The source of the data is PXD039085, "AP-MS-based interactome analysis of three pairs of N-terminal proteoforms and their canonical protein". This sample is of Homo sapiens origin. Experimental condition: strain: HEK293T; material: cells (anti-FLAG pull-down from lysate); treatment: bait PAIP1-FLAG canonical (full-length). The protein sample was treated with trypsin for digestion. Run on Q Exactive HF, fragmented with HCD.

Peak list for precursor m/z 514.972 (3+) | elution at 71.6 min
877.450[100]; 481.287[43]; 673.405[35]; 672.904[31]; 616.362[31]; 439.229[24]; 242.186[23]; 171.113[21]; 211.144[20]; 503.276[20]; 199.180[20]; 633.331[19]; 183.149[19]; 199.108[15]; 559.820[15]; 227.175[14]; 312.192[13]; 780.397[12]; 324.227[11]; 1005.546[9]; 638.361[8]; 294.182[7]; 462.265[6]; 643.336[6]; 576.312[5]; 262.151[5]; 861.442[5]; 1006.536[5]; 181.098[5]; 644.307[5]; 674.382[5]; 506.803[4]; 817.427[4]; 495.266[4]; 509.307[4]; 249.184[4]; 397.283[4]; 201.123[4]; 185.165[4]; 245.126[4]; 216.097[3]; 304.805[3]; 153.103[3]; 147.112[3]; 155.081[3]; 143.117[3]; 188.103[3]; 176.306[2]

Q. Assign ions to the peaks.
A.
171.113 a2
181.098 b2-H2O
183.149 int PL-CO
199.108 b2
199.180 int LI-CO
201.123 int SI
211.144 int PL
227.175 int LI
242.186 int LK
245.126 y2-NH3
262.151 y2
294.182 b3-H2O
312.192 b3
324.227 int PLI
439.229 y8^2
462.265 y4
481.287 y13^3
503.276 y9^2
559.820 y10^2
576.312 y5
616.362 y11^2
633.331 y6
672.904 y12^2
673.405 y12^2 iso1
780.397 y7
877.450 y8
1005.546 y9

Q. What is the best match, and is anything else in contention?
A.
  TPLILKPFGNSISR - 99%